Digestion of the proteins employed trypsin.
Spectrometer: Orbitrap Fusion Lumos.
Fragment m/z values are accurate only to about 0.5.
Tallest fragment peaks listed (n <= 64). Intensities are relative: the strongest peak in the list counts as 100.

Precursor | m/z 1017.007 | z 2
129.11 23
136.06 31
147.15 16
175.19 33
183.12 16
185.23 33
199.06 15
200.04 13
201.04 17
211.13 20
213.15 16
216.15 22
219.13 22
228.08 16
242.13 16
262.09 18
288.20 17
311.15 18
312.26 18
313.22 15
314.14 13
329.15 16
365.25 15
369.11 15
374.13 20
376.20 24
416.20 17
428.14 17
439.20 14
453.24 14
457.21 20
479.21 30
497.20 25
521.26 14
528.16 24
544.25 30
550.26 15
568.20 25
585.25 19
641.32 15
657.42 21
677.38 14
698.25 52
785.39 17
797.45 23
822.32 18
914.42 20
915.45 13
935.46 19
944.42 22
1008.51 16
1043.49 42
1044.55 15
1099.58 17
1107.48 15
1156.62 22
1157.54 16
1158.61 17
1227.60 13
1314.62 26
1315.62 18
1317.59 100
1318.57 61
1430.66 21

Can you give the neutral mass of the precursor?
The m/z less the proton mass (1.00728), all multiplied by 2, is 2031.999 Da.

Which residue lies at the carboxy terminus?
The residue is lysine (K).

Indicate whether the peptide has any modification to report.
Nope.

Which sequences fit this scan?
QSGGTTALPLYFVGLYCDK
Match probability: 99%
Not ruled out: none

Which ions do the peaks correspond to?
129.11: y1-H2O; 136.06: Y immonium; 147.15: y1; 199.06: b2-NH3; 216.15: b2; 262.09: y2; 365.25: y3; 528.16: y4; 585.25: b7-H2O; 641.32: y5; 698.25: y6; 785.39: a9; 797.45: y7; 944.42: y8; 1107.48: y9; 1317.59: y11; 1318.57: y11 isotope; 1430.66: y12

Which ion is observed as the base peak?
m/z 1317.59 is identified as y11, representing the last 11 residues (PLYFVGLYCDK), charge 1+.

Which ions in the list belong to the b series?
b2.